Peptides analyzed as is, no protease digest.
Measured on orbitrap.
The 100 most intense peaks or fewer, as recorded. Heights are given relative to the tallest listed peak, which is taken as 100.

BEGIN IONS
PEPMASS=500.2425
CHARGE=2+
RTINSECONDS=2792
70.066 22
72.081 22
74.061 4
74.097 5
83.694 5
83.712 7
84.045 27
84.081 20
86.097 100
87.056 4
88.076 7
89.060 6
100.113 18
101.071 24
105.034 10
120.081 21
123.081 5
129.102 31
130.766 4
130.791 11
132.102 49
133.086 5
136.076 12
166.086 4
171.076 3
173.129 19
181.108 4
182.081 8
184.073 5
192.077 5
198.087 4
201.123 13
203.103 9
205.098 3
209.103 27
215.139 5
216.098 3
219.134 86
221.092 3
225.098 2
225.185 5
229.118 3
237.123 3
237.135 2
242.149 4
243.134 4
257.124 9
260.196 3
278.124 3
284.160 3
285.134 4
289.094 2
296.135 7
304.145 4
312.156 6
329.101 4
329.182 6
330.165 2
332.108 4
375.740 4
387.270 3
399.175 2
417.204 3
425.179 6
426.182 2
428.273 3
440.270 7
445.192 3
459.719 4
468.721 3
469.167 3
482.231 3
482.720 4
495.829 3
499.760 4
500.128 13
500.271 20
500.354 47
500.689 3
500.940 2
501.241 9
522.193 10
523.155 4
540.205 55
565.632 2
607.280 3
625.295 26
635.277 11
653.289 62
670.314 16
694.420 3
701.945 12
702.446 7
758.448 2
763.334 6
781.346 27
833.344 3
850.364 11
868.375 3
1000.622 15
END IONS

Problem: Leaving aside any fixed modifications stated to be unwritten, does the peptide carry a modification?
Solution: Modifications to report: none.

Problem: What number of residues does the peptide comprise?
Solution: Residues: 9.

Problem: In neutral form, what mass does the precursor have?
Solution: Using (m/z − 1.00728) × 2, the mass is 998.470 Da.

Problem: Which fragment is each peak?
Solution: 86.10 = imm. L/I; 219.13 = y2; 653.29 = b6; 540.21 = b5; 132.10 = y1; 209.10 = b2; 84.05 = imm. E-H2O; 781.35 = b7; 625.30 = a6; 101.07 = imm. Q; 201.12 = y2-H2O; 850.36 = b8-H2O; 635.28 = b6-H2O; 522.19 = b5-H2O; 296.14 = b3; 425.18 = b4; 763.33 = b7-H2O; 329.18 = y3-H2O; 242.15 = internal LQ; 198.09 = internal QS-H2O; 181.11 = a2; 332.11 = internal SED; 278.12 = b3-H2O; 229.12 = internal DL; 469.17 = internal HSED; 216.10 = internal QS; 445.19 = internal SEDL; 868.38 = b8; 225.10 = internal HS; 426.18 = b4 isotope; 330.17 = y3-NH3

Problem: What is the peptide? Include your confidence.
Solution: {"AHSEDLQSL": "high, 99%"}

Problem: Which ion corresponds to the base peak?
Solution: That peak, m/z 86.097, is imm. L/I: the immonium ion of leucine or isoleucine.

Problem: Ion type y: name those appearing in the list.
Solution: y1 and y2.